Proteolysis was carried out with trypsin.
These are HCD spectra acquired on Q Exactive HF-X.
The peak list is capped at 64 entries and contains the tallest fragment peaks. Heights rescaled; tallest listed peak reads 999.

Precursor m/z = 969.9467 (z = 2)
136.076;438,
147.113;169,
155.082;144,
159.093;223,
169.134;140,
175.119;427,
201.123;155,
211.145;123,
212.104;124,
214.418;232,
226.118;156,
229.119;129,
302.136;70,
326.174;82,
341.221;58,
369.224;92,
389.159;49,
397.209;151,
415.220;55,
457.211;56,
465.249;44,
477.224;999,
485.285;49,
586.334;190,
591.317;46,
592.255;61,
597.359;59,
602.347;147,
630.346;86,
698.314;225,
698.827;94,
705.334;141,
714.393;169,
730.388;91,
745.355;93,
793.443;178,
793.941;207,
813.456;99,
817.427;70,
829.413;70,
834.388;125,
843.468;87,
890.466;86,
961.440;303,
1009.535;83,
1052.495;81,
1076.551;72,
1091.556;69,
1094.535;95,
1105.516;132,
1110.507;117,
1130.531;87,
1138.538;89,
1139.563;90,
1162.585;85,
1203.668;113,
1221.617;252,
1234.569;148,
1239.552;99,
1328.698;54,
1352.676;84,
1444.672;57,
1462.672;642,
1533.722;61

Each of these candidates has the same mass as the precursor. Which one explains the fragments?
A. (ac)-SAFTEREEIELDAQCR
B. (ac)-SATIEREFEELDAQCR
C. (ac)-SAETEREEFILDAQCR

(ac)-SATIEREFEELDAQCR (B). Matches among the b and y ions: 9 for A, 15 for B and 8 for C.

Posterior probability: 99%
Explained peaks: 175.119: y1, 477.224: y4, 592.255: y5, 705.334: y6, 834.388: y7, 1110.507: y9, 1239.552: y10, 698.314: y11(2+), 302.136: b3, 415.220: b4, 829.413: b7, 1105.516: b9, 1234.569: b10, 1462.672: b12, 1533.722: b13, 389.159: y3-NH3, 397.209: b4-H2O, 1444.672: b12-H2O, 961.440: prec-NH3(2+), 201.123: internal LD-CO, 229.119: internal LD